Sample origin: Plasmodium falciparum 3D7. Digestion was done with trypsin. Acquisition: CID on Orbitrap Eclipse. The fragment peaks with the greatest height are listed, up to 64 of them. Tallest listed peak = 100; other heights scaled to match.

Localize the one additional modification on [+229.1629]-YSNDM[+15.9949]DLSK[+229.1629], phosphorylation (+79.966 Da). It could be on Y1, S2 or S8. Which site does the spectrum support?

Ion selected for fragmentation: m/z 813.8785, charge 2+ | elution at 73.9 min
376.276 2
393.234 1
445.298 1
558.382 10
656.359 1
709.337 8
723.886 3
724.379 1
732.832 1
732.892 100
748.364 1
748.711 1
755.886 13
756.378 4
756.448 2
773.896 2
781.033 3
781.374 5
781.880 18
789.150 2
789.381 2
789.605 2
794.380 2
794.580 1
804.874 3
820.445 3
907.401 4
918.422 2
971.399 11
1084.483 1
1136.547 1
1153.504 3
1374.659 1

S8 is the modified position, so the peptide reads [+229.1629]-YSNDM[+15.9949]DLS[+79.9663]K[+229.1629]. For b4 at 709.337, y5 at 918.422 and b6 at 971.399, S8 gives a match and placement on S2 gives none. The observation of b4 at 709.337, y5 at 918.422 and b6 at 971.399 is consistent with S8 and inconsistent with Y1.

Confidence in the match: 99%
Annotated peaks: 376.276 = y1, 393.234 = b1, 445.298 = y2-H3PO4, 558.382 = y3-H3PO4, 656.359 = y3, 709.337 = b4, 781.880 = prec-CH4SO(2+), 804.874 = prec-H2O(2+), 820.445 = y5-H3PO4, 907.401 = b6-CH4SO, 918.422 = y5, 971.399 = b6, 1084.483 = b7, 1136.547 = y8-H3PO4, 1153.504 = b8-H3PO4